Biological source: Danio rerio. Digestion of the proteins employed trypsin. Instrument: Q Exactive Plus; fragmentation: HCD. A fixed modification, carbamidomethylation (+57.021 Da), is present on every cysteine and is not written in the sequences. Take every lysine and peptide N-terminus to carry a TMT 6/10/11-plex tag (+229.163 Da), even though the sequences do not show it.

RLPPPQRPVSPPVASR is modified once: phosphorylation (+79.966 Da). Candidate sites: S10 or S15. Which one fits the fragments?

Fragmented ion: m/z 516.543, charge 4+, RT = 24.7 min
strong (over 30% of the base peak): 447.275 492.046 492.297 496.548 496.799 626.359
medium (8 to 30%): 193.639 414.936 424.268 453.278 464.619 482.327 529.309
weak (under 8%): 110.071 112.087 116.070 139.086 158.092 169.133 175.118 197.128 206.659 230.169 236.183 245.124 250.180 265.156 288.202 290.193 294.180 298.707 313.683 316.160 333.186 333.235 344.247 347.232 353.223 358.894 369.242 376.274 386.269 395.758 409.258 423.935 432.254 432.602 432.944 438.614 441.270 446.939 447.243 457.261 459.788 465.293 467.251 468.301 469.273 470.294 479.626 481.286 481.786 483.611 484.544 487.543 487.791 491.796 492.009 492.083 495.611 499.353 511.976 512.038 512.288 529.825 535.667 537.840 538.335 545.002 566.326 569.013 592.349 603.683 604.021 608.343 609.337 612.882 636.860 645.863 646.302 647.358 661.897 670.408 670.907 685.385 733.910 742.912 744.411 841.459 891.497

The modified residue is S10: RLPPPQRPVS[Phospho]PPVASR. Localization to S10 is in line with y6++ at 313.683, y5 at 529.309 and y6 at 626.359; localization to S15 is not.

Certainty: 0.99
Annotated peaks: {"y1 +R": 175.118, "y3 +AS": 333.186, "y4 +V": 432.254, "y5 +P": 529.309, "y5++": 265.156, "y6 +P": 626.359, "y6++": 313.683, "b1 +R": 386.269, "b1++": 193.639, "b2 +L": 499.353, "b2++": 250.180, "b3++ +P": 298.707, "b4++ +P": 347.232, "b5++ +P": 395.758, "b6++ +Q": 459.788, "b7++ +R": 537.840, "b7+++": 358.894, "b9+++ +PV": 424.268, "b11+++ +S[Phospho]P": 512.288, "y1-NH3": 158.092, "y2-NH3": 245.124, "y3-NH3": 316.160, "y6-H2O": 608.343, "y6-NH3": 609.337, "y9-H3PO4": 891.497, "y12-H3PO4++": 636.860, "y13-H3PO4++": 685.385, "y14-H3PO4++": 733.910, "b2-NH3": 482.327, "b3-NH3++": 290.193, "b10-H3PO4++": 670.408, "precursor-H3PO4++++": 492.046, "precursor-H2O++++": 512.038, "internal PPV": 294.180, "internal QRPV": 481.286, "immonium R-NH3": 112.087, "tag ion": 230.169, "precursor-H3PO4++++ 13C": 492.297, "b10-H3PO4++ 13C": 670.907}